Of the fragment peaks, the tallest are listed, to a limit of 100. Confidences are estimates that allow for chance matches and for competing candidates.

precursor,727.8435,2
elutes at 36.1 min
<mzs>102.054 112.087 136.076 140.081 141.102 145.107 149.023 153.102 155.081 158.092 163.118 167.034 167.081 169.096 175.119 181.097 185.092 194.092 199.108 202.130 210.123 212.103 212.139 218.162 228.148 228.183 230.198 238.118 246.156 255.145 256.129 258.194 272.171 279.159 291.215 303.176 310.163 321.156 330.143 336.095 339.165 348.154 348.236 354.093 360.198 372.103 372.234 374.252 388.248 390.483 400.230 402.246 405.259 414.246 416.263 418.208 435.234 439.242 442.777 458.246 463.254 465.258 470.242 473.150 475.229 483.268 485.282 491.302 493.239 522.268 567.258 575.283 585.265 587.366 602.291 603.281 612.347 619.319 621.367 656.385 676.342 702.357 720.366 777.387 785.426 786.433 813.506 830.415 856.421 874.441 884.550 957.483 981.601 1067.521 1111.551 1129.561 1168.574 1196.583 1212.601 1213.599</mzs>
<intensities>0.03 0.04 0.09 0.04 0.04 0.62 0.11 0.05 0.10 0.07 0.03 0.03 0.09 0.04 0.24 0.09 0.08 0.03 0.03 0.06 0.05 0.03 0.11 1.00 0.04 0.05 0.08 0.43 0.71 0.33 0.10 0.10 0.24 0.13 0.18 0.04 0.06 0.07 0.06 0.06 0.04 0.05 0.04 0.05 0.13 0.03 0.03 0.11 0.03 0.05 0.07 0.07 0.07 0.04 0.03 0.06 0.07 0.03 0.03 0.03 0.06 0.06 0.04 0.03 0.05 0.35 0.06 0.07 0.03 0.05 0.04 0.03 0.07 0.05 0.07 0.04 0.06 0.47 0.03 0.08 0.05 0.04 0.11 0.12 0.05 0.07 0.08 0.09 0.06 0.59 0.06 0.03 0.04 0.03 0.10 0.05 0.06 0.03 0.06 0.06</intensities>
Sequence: (itraq4)-TPGT(ph)PGTPSYPR (near certain)
Modifications: an iTRAQ 4-plex tag on the N-terminus and phosphorylation on T4
Chemical formula: C58[13C]3H96N16[15N]O22P
Calculated mass: 1453.6724 Da
Precursor mass error: +0.0 ppm
Matched intensity: 64%
Cleavages seen: 10 of 11
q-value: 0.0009
Protein: Microtubule-associated protein 2 (MAP2, P11137)
Species: Homo sapiens
Precursor neutral mass: 1453.672 Da
Order taken from the database: P2-G3
Marked peaks:
175.119  y1
272.171  y2
435.234  y3
522.268  y4
619.319  y5
720.366  y6
777.387  y7
874.441  y8
246.156  b1
400.230  b3
158.092  y1-NH3
255.145  y2-NH3
418.208  y3-NH3
602.291  y5-NH3
702.357  y6-H2O
957.483  y9-H3PO4
1111.551  y11-H3PO4
483.268  b4-H3PO4
218.162  a1
372.234  a3
155.081  internal-PG
167.081  internal-PS-H2O
181.097  internal-TP-H2O
185.092  internal-PS
199.108  internal-TP
238.118  internal-PGT-H2O
256.129  internal-PGT
330.143  internal-PSY-H2O
336.095  internal-PGT(ph)
348.154  internal-PSY
603.281  internal-PGTPSY
112.087  immonium R-NH3
136.076  immonium Y
145.107  cleaved tag

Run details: This sample is of Homo sapiens origin. Recorded for this sample: strain: HCT116; material: cells; extract: IMAC phosphopeptide enrichment; itraq mix: metastatic clone (116, 117) and non-metastatic parent clone (114, 115). Enzymatic digestion was performed using trypsin. Analysis was carried out on LTQ Orbitrap Velos.